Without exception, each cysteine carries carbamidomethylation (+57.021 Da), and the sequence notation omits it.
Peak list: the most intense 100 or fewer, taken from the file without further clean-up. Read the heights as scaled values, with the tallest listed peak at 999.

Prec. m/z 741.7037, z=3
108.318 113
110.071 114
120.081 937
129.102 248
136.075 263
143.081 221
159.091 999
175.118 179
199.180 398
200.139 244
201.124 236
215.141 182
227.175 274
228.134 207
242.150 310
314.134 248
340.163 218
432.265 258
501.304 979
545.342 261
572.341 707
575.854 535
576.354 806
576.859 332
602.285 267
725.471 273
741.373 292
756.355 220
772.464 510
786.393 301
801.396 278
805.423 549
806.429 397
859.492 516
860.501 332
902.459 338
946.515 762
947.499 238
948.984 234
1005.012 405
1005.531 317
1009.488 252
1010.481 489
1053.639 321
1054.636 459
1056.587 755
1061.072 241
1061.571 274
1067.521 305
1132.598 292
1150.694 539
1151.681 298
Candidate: AAAGDADALSTFWSSSLAPLGSK
Probability: 90%
Competing matches: none
Mass error: +1.7 ppm
Bonds covered: 8 of 22
From protein: RNA recognition motif-containing protein (TGME49_240710, S8FAJ1)
Organism: Toxoplasma gondii
Order taken from the database: A3-L9, S10-F12, S16-L17, P19-K23
Matched peaks:
ion	m/z
y5	501.30
y6	572.34
y8	772.46
y9	859.49
y10	946.52
y11	1132.60
b2	143.08
b9	756.36
y1-H2O	129.10
y5-H2O^2+	242.15
y22-H2O^2+	1067.52
F immonium	120.08
W immonium	159.09
y9 isotope	860.50
Probable second peptide in the scan: GAVLQCVEAATLGM[+15.9949]PFEVWK, 3+, precursor 741.37. Ions: b3 228.13, y3 432.27, y6 805.42, y8 1009.49

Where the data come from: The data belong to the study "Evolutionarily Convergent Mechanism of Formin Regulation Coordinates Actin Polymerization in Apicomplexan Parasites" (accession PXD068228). Species: Toxoplasma gondii ME49. Sample details: strain: ME49; extract: in-gel tryptic digest. enzyme=trypsin. MS/MS acquired on Orbitrap Eclipse.